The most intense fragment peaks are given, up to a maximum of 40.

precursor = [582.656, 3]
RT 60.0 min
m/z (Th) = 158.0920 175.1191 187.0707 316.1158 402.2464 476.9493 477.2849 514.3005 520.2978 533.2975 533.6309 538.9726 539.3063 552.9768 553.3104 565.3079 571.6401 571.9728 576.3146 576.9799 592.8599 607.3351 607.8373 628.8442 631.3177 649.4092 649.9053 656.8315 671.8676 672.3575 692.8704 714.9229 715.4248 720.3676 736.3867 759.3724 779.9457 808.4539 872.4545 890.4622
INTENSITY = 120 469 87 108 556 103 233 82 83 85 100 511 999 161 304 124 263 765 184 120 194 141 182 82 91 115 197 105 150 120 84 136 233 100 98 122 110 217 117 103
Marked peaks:
  175.1191 y1
  402.2464 y4
  631.3177 y6
  759.3724 y7
  872.4545 y8
  592.8599 y10++
  649.4092 y11++
  158.0920 y1-NH3
  576.9799 parent-NH3+++
Candidate: (+28.03)-SGEM(+15.99)IK(+28.03)K(+28.03)IQNDAGVR (90%)
Modifications: dimethylation on the N-terminus, oxidation on M4, dimethylation on K6 and dimethylation on K7 | Formula: C74H132N22O24S | Share of listed intensity explained: 23% | Bonds covered: 7 of 14 | Source protein: Far upstream element-binding protein 2 (Khsrp, Q3U0V1)

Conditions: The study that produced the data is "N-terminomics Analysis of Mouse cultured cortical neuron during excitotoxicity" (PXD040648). Source organism: Mus musculus. Recorded for this sample: strain: C57BL/6; material: primary cortical neurons (embryonic, 7 days in vitro); medium: neurobasal medium with B27; extract: N-terminal peptide enrichment (TAILS); fraction: fraction 2. The proteins underwent trypsin digestion. MS/MS on LTQ Orbitrap, fragmentation by HCD.